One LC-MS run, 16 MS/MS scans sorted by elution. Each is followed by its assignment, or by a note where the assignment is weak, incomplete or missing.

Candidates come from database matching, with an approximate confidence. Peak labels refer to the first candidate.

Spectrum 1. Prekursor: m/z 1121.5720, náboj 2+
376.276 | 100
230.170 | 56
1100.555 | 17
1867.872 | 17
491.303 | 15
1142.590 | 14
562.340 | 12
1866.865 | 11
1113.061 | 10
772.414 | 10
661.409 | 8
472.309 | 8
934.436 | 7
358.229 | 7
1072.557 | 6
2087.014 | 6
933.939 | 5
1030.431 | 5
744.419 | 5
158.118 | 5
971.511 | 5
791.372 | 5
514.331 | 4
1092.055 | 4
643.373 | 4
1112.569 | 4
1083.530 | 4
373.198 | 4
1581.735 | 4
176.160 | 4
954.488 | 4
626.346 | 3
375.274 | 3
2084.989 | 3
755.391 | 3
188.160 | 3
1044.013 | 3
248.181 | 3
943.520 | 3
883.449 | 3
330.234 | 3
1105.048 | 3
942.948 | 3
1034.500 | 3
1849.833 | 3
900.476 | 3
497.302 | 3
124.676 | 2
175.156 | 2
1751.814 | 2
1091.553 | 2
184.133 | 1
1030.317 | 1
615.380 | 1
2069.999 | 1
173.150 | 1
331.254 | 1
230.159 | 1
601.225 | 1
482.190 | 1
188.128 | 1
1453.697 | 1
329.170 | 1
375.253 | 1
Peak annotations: y1 376.28, y2 491.30, y3 562.34, y4 661.41, y9 1142.59, b1 358.23, b2 514.33, b3 643.37, b4 772.41, b5 900.48, b6 971.51, b7 1100.56, b12 1581.74, b12++ 791.37, b15 1866.87, b15++ 933.94, y12-NH3 1453.70, y15-NH3 1867.87, b2-NH3 497.30, b3-NH3 626.35, b4-NH3 755.39, b5-NH3 883.45, b6-NH3 954.49, b7-NH3 1083.53, b15-NH3 1849.83, a1 330.23, a3 615.38, a4 744.42, a6 943.52, a7 1072.56, precursor-H2O++ 1112.57, precursor-NH3++ 1113.06, int(PD[-18.0106]GTE) 482.19, cleaved tag 230.17, b15++ 13C 934.44
Proposed peptide: [+229.1629]-QREEQAEPD[-18.0106]GTEVADK[+229.1629]
P(correct): 70%
Other contenders: [+229.1629]-QREEQAEPDGT[-18.0106]EVADK[+229.1629] (confidence 15%); [+229.1629]-QREEQAEPDGTE[-18.0106]VADK[+229.1629] (confidence 5%)
These differ only in where the modification sits.

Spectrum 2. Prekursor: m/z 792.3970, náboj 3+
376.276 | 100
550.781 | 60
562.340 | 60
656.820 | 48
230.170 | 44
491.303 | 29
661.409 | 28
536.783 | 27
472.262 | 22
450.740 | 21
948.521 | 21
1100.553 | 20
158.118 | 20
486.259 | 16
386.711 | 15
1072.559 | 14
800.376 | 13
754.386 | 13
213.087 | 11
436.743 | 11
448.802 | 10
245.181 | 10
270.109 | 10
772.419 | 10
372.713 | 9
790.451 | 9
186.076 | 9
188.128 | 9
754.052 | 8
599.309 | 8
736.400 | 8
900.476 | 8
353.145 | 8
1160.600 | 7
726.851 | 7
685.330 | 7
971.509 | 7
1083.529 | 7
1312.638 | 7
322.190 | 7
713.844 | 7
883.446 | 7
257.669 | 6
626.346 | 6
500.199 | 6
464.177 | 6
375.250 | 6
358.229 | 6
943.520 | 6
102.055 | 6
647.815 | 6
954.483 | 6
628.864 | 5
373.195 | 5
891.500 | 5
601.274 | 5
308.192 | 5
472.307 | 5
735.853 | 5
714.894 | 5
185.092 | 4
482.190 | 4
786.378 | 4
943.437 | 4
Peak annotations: none made
Proposed peptide: not identified

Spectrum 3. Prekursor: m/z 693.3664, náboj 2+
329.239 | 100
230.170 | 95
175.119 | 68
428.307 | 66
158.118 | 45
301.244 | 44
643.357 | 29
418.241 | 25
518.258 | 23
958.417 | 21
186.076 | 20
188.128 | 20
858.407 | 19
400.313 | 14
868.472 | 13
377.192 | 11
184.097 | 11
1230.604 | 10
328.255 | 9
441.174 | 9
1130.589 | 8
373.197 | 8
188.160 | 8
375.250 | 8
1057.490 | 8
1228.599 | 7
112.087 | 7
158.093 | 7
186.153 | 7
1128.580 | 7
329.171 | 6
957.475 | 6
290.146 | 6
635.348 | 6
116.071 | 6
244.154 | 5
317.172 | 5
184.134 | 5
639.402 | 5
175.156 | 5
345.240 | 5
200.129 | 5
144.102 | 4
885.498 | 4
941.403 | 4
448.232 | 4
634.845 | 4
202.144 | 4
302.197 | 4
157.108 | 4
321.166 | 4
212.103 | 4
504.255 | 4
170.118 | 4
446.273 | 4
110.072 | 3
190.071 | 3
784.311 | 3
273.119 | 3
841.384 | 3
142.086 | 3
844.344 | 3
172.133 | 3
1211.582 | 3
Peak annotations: y1 175.12, y2 290.15, y3 518.26, y7 958.42, y8 1057.49, b1 329.24, b2 428.31, b4 639.40, b6 868.47, y1-H2O 157.11, y1-NH3 158.09, y2-NH3 273.12, y6-NH3 844.34, y7-NH3 941.40, a1 301.24, a2 400.31, int(PN) 212.10, int(PNND) 441.17, int(PNNDK[+100.0160]D) 784.31, immonium R-NH3 112.09, cleaved tag 230.17
Proposed peptide: [+229.1629]-VVPNNDK[+100.0160]DR
P(correct): 90%
Chemical formula: C55[13C]4H97N16[15N]O21; Calculated mass: 1384.7149 Da; Explained intensity: 58%; Cleavages seen: 6 of 8; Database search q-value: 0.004; Organism: Mus musculus

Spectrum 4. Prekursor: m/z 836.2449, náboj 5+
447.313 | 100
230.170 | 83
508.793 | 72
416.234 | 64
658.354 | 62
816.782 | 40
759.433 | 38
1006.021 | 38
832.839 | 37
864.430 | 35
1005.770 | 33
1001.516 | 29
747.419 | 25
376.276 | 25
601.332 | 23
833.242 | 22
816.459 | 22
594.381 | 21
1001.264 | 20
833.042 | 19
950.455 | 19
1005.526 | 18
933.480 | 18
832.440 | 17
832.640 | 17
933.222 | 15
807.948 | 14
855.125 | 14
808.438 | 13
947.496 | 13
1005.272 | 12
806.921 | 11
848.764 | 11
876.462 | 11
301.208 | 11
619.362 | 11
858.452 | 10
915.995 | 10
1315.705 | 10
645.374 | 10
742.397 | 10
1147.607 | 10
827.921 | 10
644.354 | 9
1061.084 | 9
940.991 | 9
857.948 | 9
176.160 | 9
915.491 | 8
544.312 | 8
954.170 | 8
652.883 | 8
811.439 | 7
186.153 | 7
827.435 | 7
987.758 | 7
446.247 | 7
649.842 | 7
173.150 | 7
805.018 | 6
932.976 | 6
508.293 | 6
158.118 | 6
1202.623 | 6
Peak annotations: none made
Proposed peptide: not identified

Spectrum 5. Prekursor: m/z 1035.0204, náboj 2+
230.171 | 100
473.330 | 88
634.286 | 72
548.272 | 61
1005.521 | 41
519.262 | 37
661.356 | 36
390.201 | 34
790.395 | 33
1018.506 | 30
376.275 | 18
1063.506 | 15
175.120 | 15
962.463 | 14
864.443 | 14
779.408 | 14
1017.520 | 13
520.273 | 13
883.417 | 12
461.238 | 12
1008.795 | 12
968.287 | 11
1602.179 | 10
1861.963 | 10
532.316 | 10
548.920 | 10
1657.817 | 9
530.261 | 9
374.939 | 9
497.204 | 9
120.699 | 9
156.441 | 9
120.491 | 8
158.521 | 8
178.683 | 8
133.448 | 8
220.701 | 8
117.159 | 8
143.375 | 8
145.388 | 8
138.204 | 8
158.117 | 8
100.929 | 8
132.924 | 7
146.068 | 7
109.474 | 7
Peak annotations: y1 376.28, y2 473.33, y7 1005.52, b3 519.26, b4 634.29, b7 962.46, b8 1063.51, cleaved tag 230.17
Proposed peptide: [+229.1629]-SSDDLTNTPC[+57.0215]TSSPK[+229.1629] at M+1
P(correct): 90%
Chemical formula: C79[13C]8H144N20[15N]2O33S; Calculated mass: 2067.0196 Da; Explained intensity: 43%; Cleavages seen: 6 of 14; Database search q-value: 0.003; Organism: Mus musculus

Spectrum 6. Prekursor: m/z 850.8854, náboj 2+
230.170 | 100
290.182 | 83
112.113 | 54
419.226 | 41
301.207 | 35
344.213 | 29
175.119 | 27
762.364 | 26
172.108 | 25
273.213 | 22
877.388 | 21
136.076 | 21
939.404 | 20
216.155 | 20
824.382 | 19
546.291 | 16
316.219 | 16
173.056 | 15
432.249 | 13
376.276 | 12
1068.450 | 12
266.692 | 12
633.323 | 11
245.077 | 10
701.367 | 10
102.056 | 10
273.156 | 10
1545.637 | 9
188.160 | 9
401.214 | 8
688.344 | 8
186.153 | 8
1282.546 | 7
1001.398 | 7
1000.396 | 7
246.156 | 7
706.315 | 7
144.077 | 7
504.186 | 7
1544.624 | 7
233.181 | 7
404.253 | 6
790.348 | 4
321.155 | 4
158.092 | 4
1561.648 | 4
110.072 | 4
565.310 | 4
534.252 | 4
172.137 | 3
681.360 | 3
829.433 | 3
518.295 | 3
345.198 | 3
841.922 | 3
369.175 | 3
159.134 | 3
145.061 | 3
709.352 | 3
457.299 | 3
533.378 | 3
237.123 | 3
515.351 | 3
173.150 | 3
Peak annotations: y1 175.12, y3 419.23, y4 534.25, y5 633.32, y6 762.36, y7 877.39, b1 301.21, b2 432.25, b3 546.29, b4 709.35, b5 824.38, b6 939.40, b7 1068.45, b9 1282.55, y1-NH3 158.09, y3-H2O 401.21, a1 273.21, a2 404.25, a3 518.30, a4 681.36, immonium E 102.06, immonium Y 136.08, cleaved tag 230.17
Proposed peptide: [+229.1629]-AMNYDDEVDE[+14.0157]TR
P(correct): 85%
Chemical formula: C67[13C]4H110N17[15N]O28S; Calculated mass: 1699.7562 Da; Explained intensity: 50%; Cleavages seen: 10 of 11; Organism: Mus musculus

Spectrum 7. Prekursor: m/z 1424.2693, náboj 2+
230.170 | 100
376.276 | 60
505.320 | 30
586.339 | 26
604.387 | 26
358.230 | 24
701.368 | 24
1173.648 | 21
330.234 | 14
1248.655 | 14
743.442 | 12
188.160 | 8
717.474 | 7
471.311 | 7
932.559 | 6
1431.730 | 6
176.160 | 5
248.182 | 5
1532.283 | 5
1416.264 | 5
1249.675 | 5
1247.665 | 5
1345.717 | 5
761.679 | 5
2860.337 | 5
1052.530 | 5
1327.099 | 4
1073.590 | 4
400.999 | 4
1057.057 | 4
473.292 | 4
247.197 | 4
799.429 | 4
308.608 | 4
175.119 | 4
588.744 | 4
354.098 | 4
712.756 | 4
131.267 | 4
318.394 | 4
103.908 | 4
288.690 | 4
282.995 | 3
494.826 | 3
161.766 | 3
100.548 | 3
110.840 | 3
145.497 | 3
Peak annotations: y1 376.28, y2 505.32, y3 604.39, y4 717.47, y6 932.56, y14++ 1073.59, b1 358.23, b2 471.31, b3 586.34, b4 701.37, b6 1173.65, b8 1431.73, a1 330.23, int(DK[+229.1629]) 473.29, cleaved tag 230.17
Proposed peptide: [+229.1629]-QLDDK[+229.1629]DEEINQQSQLVEK[+229.1629] at M+1
P(correct): 90%
Chemical formula: C113[13C]12H207N28[15N]3O43; Calculated mass: 2845.5278 Da; Explained intensity: 69%; Cleavages seen: 11 of 17; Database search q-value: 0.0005; Organism: Mus musculus

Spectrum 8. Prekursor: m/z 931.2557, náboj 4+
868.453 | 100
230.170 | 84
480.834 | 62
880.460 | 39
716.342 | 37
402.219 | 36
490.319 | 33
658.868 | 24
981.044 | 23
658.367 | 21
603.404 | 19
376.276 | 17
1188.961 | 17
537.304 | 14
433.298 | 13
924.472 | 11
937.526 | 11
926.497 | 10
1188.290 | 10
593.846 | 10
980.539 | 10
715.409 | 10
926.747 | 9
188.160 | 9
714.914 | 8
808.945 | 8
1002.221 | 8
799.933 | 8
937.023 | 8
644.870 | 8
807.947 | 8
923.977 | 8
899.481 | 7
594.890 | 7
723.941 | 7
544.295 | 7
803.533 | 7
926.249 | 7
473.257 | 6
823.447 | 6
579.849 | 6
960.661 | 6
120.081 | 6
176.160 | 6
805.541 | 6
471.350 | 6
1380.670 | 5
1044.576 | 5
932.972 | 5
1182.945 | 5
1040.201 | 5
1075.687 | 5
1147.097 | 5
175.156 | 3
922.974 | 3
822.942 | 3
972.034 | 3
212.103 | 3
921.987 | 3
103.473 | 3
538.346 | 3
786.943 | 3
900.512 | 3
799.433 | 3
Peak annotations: y1 376.28, y2 433.30, y3 490.32, y4 603.40, y5 960.66, y5++ 480.83, y6 1075.69, y6++ 538.35, y7++ 594.89, y13++ 937.02, y14++ 980.54, b2 402.22, b3 473.26, b4 544.30, b6 716.34, b7++ 537.30, b8++ 593.85, b9++ 658.37, b10++ 714.91, b12++ 822.94, b13++ 880.46, b14++ 923.98, y14-NH3++ 972.03, precursor-NH3++++ 926.25, int(PN) 212.10, int(K[+229.1629]L) 471.35, cleaved tag 230.17, b9++ 13C 658.87, b12++ 13C 823.45, b14++ 13C 924.47, precursor-NH3++++ 13C 926.50, precursor-NH3++++ 13C2 926.75, y13++ 13C 937.53, y14++ 13C 981.04
Proposed peptide: [+229.1629]-GDAAGDK[+229.1629]LELSEDSPNSEQELDK[+229.1629]IGGK[+229.1629] at M+3
P(correct): 98%
Chemical formula: C147[13C]16H268N36[15N]4O57; Calculated mass: 3717.9720 Da; Explained intensity: 67%; Cleavages seen: 18 of 26; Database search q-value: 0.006

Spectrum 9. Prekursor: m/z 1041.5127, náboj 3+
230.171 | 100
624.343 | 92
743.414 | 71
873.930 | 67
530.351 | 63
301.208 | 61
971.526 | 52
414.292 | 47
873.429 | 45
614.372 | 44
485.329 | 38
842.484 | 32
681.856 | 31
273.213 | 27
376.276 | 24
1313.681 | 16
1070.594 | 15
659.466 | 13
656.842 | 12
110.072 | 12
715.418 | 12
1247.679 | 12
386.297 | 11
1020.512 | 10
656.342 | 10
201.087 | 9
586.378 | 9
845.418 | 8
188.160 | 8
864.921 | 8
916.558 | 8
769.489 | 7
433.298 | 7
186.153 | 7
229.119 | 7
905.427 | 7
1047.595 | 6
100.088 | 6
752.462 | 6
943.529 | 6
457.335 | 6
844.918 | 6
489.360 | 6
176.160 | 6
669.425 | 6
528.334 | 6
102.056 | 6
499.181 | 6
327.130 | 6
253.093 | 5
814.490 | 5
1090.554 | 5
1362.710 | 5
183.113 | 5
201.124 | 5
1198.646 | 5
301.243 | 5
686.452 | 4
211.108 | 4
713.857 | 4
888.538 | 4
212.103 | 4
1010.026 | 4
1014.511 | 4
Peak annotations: y1 376.28, y2 433.30, y3 530.35, y4 686.45, y9++ 656.34, y10++ 713.86, y14++ 905.43, b1 301.21, b2 414.29, b3 485.33, b4 614.37, b5 743.41, b6 842.48, b7 971.53, b8 1070.59, b9 1198.65, b10 1313.68, y4-NH3 669.43, y7-CH4SO 1047.60, y9-CH4SO 1247.68, y9-CH4SO++ 624.34, y10-CH4SO 1362.71, y10-CH4SO++ 681.86, y14-CH4SO++ 873.43, a1 273.21, a2 386.30, a3 457.34, a4 586.38, a5 715.42, a6 814.49, a7 943.53, int(AE) 201.09, int(EV-CO) 201.12, int(EV-H2O) 211.11, int(PN) 212.10, int(EV) 229.12, int(PND) 327.13, int(PNDDG) 499.18, immonium E 102.06, cleaved tag 230.17, y9++ 13C 656.84, y14-CH4SO++ 13C 873.93
Proposed peptide: [+229.1629]-ALAEEVEVQDGPNDDGE[+14.0157]M[+15.9949]FMRPGK[+229.1629]
P(correct): 50%
Other contenders: [+229.1629]-ALAEEVEVQDGPNDDGE[+14.0157]MFM[+15.9949]RPGK[+229.1629] (confidence 35%)
These differ only in where the modification sits.
Organism: Mus musculus

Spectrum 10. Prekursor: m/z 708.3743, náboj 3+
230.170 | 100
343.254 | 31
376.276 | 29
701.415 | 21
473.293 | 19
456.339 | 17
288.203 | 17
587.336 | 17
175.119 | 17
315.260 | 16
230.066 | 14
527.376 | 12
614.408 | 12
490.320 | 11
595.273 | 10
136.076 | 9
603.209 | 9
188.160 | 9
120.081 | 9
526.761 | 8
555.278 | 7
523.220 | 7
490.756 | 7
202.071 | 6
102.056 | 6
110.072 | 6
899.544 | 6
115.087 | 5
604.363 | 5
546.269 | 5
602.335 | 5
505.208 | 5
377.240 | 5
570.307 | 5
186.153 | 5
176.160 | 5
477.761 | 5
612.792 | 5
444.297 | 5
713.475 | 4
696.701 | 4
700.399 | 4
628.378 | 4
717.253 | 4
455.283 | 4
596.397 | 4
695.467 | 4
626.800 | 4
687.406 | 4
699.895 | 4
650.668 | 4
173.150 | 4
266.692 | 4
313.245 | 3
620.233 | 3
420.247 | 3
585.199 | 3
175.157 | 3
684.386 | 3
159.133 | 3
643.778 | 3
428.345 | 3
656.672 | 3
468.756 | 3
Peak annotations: y1 376.28, y2 490.32, y3 604.36, y4 701.42, y8++ 555.28, y9++ 612.79, b1 343.25, b2 456.34, b3 527.38, b4 614.41, b5 713.48, b7 899.54, y2-NH3 473.29, y3-NH3 587.34, y4-NH3 684.39, y8-H2O++ 546.27, b4-H2O 596.40, b5-H2O 695.47, a1 315.26, a2 428.35, cleaved tag 230.17
Proposed peptide: [+229.1629]-LIASVADDEAAVPNNK[+229.1629] + a calcium ion in place of two protons (+37.947 Da) (site open)
P(correct): 90%
Organism: Mus musculus

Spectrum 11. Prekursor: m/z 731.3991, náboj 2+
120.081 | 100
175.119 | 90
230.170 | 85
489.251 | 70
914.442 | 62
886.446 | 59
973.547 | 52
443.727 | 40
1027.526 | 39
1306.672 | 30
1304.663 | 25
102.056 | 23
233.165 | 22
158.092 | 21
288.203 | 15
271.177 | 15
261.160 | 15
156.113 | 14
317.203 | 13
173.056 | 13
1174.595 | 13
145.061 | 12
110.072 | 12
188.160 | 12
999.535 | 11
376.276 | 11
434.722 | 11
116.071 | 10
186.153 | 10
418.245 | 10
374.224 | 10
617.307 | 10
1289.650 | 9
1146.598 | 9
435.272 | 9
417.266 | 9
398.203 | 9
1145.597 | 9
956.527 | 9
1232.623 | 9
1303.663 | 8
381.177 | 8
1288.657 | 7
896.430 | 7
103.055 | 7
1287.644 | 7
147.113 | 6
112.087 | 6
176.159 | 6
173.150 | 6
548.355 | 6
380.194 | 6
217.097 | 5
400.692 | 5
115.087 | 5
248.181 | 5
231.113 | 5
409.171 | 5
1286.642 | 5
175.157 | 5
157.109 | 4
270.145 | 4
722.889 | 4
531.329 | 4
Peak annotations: y1 175.12, y2 288.20, y3 435.27, y4 548.36, y8 973.55, y10 1145.60, b1 317.20, b2 374.22, b3 489.25, b4 617.31, b7 914.44, b8 1027.53, b9 1174.60, y1-H2O 157.11, y1-NH3 158.09, y2-NH3 271.18, y3-NH3 418.25, y4-NH3 531.33, y8-NH3 956.53, b7-H2O 896.43, a7 886.45, a8 999.54, a9 1146.60, precursor-NH3++ 722.89, int(GD-CO) 145.06, int(GD) 173.06, int(LF-CO) 233.17, int(LF) 261.16, immonium R-NH3 112.09, immonium F 120.08, cleaved tag 230.17
Proposed peptide: [+229.1629]-SGDQD[-18.0106]SILFIR
P(correct): 75%
Other contenders: [+229.1629]-SGDQDS[-18.0106]ILFIR (confidence 15%)
These differ only in where the modification sits.
Organism: Mus musculus

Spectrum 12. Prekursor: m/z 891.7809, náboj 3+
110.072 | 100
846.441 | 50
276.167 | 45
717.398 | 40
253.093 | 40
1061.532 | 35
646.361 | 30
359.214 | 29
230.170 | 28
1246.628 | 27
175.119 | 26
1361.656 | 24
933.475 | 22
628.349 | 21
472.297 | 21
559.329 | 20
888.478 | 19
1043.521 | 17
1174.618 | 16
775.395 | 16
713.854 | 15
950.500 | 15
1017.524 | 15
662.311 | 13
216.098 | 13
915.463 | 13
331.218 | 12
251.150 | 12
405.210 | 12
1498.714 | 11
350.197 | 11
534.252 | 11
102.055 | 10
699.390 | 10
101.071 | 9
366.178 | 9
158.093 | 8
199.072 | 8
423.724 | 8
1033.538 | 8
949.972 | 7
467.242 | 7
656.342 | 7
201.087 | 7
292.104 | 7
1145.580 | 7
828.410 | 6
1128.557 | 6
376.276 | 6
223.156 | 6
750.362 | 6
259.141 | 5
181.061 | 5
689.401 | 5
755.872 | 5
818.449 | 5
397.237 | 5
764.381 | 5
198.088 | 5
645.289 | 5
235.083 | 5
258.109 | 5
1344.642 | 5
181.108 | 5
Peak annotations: y1 175.12, y2 276.17, y3 405.21, y4 534.25, y5 662.31, y6 775.40, y7 888.48, y8 1017.52, y9 1145.58, y10 1246.63, y11 1361.66, y12 1498.71, b1 359.21, b2 472.30, b3 559.33, b4 646.36, b5 717.40, b6 846.44, b7 933.48, b8 1061.53, b9 1174.62, b10++ 656.34, b11++ 713.85, b12++ 764.38, b13++ 828.41, y1-NH3 158.09, y2-NH3 259.14, y5-NH3 645.29, y9-NH3 1128.56, b4-H2O 628.35, b5-H2O 699.39, b7-H2O 915.46, b8-H2O 1043.52, b12-NH3++ 755.87, a1 331.22, a5 689.40, a6 818.45, a8 1033.54, int(SQ-H2O) 198.09, int(AE) 201.09, int(SQ) 216.10, int(LH-CO) 223.16, int(LH) 251.15, int(HD) 253.09, int(QE) 258.11, int(LHD) 366.18, immonium Q 101.07, immonium E 102.06, immonium H 110.07, cleaved tag 230.17
Proposed peptide: [+229.1629]-ELSSAESQLHDTQELLQEETR at M+1
P(correct): 99%
Chemical formula: C108[13C]4H183N30[15N]O44; Calculated mass: 2671.3140 Da; Explained intensity: 90%; Cleavages seen: 20 of 20; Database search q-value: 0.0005; Organism: Mus musculus

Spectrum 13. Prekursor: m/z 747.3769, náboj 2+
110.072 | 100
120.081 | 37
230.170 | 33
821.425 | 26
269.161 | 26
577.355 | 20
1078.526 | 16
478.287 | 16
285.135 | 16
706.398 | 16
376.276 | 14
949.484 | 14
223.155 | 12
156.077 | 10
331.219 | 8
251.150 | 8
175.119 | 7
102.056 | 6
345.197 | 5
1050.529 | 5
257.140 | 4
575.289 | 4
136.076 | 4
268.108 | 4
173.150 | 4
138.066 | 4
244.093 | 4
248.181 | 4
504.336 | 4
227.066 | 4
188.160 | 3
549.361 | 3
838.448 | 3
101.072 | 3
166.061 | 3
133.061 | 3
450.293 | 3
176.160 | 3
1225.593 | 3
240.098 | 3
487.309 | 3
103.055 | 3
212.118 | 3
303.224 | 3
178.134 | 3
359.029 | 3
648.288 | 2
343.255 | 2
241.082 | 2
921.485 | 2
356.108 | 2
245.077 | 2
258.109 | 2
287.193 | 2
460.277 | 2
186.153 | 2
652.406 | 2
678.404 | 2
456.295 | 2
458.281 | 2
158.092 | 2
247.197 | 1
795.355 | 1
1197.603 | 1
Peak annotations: y2 269.16, b1 331.22, b2 478.29, b3 577.36, b4 706.40, b5 821.43, b6 949.48, b7 1078.53, b8 1225.59, y2-H2O 251.15, b2-H2O 460.28, a1 303.22, a2 450.29, a3 549.36, a4 678.40, a6 921.49, a7 1050.53, a8 1197.60, int(ED-H2O) 227.07, int(QE-H2O) 240.10, int(DQ) 244.09, int(ED) 245.08, int(FH-CO) 257.14, int(QE) 258.11, int(FH) 285.14, immonium Q 101.07, immonium E 102.06, immonium H 110.07, immonium F 120.08, cleaved tag 230.17
Proposed peptide: [+229.1629]-TFVEDQEFHI
P(correct): 99%
Chemical formula: C66[13C]4H101N14[15N]O21; Calculated mass: 1492.7401 Da; Explained intensity: 75%; Cleavages seen: 8 of 9; Organism: Mus musculus

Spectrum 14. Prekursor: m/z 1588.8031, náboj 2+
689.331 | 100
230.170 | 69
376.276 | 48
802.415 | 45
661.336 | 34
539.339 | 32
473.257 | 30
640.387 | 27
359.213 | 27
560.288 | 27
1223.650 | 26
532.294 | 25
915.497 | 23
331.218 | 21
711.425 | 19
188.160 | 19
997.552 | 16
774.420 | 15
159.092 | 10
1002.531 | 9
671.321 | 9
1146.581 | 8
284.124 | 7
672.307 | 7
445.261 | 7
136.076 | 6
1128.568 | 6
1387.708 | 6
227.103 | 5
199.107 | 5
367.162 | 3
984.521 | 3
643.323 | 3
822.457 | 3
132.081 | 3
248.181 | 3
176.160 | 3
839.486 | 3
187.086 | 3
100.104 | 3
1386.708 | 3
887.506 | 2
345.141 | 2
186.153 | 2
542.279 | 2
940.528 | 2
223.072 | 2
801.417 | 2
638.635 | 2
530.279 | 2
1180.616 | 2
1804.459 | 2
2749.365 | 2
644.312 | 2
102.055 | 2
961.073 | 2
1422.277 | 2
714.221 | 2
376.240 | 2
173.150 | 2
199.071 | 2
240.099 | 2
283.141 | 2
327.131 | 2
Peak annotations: y1 376.28, y2 539.34, y3 640.39, y4 711.43, y5 839.49, y6 940.53, y7 997.55, y9 1223.65, y10 1386.71, b1 359.21, b2 473.26, b3 560.29, b4 689.33, b5 802.42, b6 915.50, b7 1002.53, b9 1146.58, y5-NH3 822.46, b3-H2O 542.28, b4-H2O 671.32, b4-NH3 672.31, b7-H2O 984.52, b9-H2O 1128.57, a1 331.22, a2 445.26, a3 532.29, a4 661.34, a5 774.42, a6 887.51, int(PE-CO) 199.11, int(PE) 227.10, int(PEG) 284.12, int(SEQ-H2O) 327.13, int(SEQ) 345.14, immonium E 102.06, immonium Y 136.08, immonium W 159.09, cleaved tag 230.17, y10 13C 1387.71
Proposed peptide: [+229.1629]-ENSEILSGSWSEQLYPEGTQATYK[+229.1629] at M+1
P(correct): 99%
Chemical formula: C135[13C]8H217N31[15N]2O48; Calculated mass: 3174.5763 Da; Explained intensity: 91%; Cleavages seen: 17 of 23; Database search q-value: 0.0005; Organism: Mus musculus

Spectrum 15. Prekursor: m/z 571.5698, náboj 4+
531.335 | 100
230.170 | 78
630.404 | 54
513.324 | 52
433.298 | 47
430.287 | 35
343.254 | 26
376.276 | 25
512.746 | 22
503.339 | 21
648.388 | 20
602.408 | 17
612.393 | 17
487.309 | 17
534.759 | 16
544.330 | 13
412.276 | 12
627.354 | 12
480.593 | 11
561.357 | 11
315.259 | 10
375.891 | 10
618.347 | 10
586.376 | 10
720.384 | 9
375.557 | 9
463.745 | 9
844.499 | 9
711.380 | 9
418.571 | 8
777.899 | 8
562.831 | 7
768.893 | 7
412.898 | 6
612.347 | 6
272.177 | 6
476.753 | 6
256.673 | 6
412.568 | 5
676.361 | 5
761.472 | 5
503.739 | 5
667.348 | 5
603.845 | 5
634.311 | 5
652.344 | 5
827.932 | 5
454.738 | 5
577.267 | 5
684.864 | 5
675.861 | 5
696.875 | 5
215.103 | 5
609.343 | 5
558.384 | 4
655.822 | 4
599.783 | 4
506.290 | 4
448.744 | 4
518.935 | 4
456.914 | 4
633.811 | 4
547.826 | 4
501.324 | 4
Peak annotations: none made
Proposed peptide: no reliable match

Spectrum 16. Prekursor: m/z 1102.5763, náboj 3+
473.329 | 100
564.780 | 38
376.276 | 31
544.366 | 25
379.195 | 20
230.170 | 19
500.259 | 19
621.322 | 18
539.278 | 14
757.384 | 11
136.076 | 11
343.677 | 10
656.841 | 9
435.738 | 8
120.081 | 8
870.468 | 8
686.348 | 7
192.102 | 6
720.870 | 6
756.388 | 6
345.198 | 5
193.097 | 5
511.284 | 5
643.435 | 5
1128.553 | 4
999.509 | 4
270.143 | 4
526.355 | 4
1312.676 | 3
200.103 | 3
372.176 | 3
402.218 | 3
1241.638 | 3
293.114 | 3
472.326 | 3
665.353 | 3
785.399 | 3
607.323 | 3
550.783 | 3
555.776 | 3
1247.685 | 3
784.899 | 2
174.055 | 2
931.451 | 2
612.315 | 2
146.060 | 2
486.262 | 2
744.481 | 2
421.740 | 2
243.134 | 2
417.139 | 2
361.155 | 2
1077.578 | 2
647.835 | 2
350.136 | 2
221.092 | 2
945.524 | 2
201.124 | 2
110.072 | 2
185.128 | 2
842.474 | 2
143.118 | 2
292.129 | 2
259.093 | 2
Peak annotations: y1 376.28, y2 473.33, y3 544.37, y4 643.44, y5 744.48, y7 1077.58, y9 1247.69, b1 345.20, b2 402.22, b3 539.28, b3++ 270.14, b4 686.35, b4++ 343.68, b5 757.38, b5++ 379.20, b6 870.47, b6++ 435.74, b7 999.51, b7++ 500.26, b8 1128.55, b8++ 564.78, b9 1241.64, b9++ 621.32, b10 1312.68, b10++ 656.84, b11++ 720.87, b12++ 756.39, b13++ 784.90, y3-H2O 526.36, y6-NH3 945.52, b8-H2O++ 555.78, b9-H2O++ 612.32, b10-H2O++ 647.84, a3 511.28, a6 842.47, int(AL) 185.13, int(GY-CO) 193.10, int(AQ) 200.10, int(TV) 201.12, int(GY) 221.09, int(LE) 243.13, int(EE) 259.09, int(AGY) 292.13, int(YE) 293.11, int(GYE) 350.14, int(LEE) 372.18, immonium H 110.07, immonium F 120.08, immonium Y 136.08, cleaved tag 230.17, b13++ 13C 785.40
Proposed peptide: [+229.1629]-DGHFALEELAQAGYEVVGLDW[+31.9898]TVAPK[+229.1629]
P(correct): 90%
Chemical formula: C145[13C]8H231N33[15N]2O46; Calculated mass: 3304.7022 Da; Explained intensity: 93%; Cleavages seen: 20 of 25; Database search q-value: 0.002; Organism: Mus musculus

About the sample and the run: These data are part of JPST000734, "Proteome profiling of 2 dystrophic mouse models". The sample derives from Mus musculus. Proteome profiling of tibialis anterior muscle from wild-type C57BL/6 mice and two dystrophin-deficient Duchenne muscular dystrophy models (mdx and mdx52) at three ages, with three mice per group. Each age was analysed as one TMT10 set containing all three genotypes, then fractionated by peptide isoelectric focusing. Experimental condition: strain: C57BL/6 background; material: tibialis anterior muscle; health: mixed: healthy and Duchenne muscular dystrophy models; multiplexed genotypes: wild type, mdx, mdx52 (3 mice each); fraction: IEF fraction 22. Protease for the digest: trypsin. The fragmentation method was HCD, and the measurements were made on Q Exactive.